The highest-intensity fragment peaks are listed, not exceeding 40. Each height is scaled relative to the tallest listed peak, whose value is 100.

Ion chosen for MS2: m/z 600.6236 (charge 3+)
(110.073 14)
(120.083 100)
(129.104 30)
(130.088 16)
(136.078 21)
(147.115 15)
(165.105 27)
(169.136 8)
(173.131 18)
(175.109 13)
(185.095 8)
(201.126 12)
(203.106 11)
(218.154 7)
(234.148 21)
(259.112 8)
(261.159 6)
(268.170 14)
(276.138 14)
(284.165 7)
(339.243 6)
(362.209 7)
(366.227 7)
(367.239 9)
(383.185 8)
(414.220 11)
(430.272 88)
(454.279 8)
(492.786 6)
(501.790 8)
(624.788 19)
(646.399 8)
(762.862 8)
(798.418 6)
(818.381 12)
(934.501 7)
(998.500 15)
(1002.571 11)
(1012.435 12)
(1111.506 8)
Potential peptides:
- FQYIHVDEYQDTNK | high
PTMs: none
Chemical formula: C81H114N20O27
Calculated monoisotopic mass: 1798.8162 Da
Error: +18.2 ppm
Intensity explained: 47%
Bond coverage: 7 of 13
From protein: ATP-dependent DNA helicase (pcrA, A0A2X0S2N2)
Location: 217-230
Organism: Brochothrix thermosphacta
Measured neutral mass: 1798.849 Da
Order taken from the database: F1-Q2, Y3-I4, D7-D11
Fragment annotation:
ion	m/z
imm(H)	110.073
imm(F)	120.083
y1-18	129.104
y1-17	130.088
imm(Y)	136.078
y1	147.115
b2-17	259.112
y2	261.159
b2	276.138
y3	362.209
int YIH	414.220
y10(2+)	624.788
y12(2+)	762.862
y13-17(2+)	818.381
y8	1012.435
y9	1111.506

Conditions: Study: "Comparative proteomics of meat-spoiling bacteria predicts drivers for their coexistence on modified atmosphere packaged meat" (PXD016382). Sample conditions: material: bacterial cells; medium: meat simulation medium; time: exponential growth phase. Protease for the digest: trypsin. The instrument was Q Exactive HF-X, and the fragmentation method was HCD.